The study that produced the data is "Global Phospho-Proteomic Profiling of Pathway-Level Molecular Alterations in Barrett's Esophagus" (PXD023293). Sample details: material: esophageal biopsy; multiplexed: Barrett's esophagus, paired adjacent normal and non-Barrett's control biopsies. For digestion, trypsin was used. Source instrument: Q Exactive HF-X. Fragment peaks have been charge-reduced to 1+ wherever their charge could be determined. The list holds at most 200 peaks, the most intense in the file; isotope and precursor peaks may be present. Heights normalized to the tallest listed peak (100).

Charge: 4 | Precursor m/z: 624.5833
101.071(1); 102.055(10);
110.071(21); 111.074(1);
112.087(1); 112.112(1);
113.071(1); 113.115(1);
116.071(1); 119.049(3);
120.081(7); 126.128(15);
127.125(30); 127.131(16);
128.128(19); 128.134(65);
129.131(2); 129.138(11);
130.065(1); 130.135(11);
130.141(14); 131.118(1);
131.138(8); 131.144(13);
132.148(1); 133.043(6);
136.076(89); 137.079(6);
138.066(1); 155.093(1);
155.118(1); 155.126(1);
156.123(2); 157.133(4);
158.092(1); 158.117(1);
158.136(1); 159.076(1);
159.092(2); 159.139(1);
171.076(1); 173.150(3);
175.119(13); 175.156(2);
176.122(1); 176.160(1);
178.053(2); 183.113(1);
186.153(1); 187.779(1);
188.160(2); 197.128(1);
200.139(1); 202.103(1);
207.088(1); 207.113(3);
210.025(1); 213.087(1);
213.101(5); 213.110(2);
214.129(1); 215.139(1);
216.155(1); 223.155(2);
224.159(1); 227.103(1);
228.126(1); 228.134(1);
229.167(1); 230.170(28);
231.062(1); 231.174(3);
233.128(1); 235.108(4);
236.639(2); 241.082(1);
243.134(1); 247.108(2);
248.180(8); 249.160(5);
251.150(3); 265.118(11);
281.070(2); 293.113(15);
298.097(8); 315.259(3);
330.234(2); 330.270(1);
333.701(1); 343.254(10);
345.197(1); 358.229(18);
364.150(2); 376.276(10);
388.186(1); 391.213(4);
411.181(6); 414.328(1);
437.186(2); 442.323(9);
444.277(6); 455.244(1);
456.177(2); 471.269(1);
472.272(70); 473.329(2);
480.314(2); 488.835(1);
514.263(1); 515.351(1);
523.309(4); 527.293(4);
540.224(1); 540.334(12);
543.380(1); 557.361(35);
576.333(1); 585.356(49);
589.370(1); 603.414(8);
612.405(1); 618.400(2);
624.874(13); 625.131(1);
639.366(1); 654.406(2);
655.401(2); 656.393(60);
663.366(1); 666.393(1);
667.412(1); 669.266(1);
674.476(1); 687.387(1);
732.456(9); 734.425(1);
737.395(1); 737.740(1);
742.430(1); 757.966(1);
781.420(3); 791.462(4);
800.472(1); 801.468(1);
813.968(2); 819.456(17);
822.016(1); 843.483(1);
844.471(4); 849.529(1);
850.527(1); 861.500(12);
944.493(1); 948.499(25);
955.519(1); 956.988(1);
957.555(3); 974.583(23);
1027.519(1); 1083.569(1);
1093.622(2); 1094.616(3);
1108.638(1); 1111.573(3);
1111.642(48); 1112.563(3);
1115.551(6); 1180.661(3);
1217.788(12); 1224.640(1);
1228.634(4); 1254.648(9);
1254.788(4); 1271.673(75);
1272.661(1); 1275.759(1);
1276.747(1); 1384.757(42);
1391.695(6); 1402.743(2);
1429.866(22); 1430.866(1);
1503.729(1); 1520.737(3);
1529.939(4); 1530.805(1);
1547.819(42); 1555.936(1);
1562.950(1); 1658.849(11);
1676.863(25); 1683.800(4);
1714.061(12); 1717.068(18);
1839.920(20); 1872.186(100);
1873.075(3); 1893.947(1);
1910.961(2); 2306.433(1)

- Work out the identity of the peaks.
  175.12  y1
603.41  y3
732.46  y4
861.50  y5
974.58  y6
1111.64  y7
1271.67  y8
1384.76  y9
1547.82  y10
1676.86  y11
1839.92  y12
1910.96  y13
358.23  b1
472.27  b2
585.36  b3
656.39  b4
819.46  b5
948.50  b6
1224.64  b8
158.09  y1-NH3
515.35  y2-NH3
843.48  y5-H2O
844.47  y5-NH3
957.56  y6-NH3
1093.62  y7-H2O
1094.62  y7-NH3
1254.65  y8-NH3
1530.81  y10-NH3
1658.85  y11-H2O
1893.95  y13-NH3
455.24  b2-NH3
639.37  b4-NH3
1503.73  b10-H2O
330.23  a1
444.28  a2
557.36  a3
791.46  a5
200.14  int NI-CO
207.11  int AY-CO
215.14  int LE-CO
223.16  int HL-CO
228.13  int NI
235.11  int AY
243.13  int LE
251.15  int HL
265.12  int YE-CO
293.11  int YE
298.10  int C[+57.0215]H
364.15  int AYE
411.18  int LC[+57.0215]H
437.19  int YLC[+57.0215]
456.18  int YEY
540.22  int C[+57.0215]HLE
687.39  int EEAK[+229.1629]
101.07  imm(Q)
102.06  imm(E)
110.07  imm(H)
112.09  imm(R-NH3)
133.04  imm(C(cam))
136.08  imm(Y)
230.17  whole tag
126.13  tag reporter
127.13  tag reporter
127.13  tag reporter
128.13  tag reporter
128.13  tag reporter
129.13  tag reporter
129.14  tag reporter
130.14  tag reporter
130.14  tag reporter
131.14  tag reporter
131.14  tag reporter
111.07  imm(H) isotope
132.15  tag reporter isotope
137.08  imm(Y) isotope
176.12  y1 isotope
224.16  int HL-CO isotope
231.17  whole tag isotope

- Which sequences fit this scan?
  [+229.1629]-QNIAYEYLC[+57.0215]HLEEAK[+229.1629]R
Chance of being right: 99%